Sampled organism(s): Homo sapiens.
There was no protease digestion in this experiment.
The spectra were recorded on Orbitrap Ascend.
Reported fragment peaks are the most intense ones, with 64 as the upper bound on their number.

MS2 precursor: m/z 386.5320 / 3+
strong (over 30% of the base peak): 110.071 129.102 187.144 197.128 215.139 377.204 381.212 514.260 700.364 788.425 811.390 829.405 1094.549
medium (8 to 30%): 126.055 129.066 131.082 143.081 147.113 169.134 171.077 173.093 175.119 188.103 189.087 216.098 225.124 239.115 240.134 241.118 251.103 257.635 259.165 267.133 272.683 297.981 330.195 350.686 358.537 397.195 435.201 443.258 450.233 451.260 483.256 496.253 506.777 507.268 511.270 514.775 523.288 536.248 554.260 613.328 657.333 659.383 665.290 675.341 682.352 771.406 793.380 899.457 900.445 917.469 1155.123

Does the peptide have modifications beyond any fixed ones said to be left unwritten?
No, there is none to report.

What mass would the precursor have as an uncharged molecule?
That works out to 1156.574 Da: (m/z − 1.00728) × 3.

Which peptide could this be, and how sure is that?
NTIESVHTEK [99%]

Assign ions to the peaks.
[(811.39, "y7-H2O+"), (829.41, "y7+"), (129.10, "y1-H2O+"), (700.36, "y6+"), (514.26, "y4+"), (110.07, "imm(H)"), (377.20, "y3+"), (496.25, "y4-H2O+"), (257.64, "y4++"), (147.11, "y1+"), (350.69, "y6++"), (613.33, "y5+"), (188.10, "a2+"), (682.35, "y6-H2O+"), (216.10, "b2+")]

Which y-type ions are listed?
y1, y3, y4, y5, y6 and y7.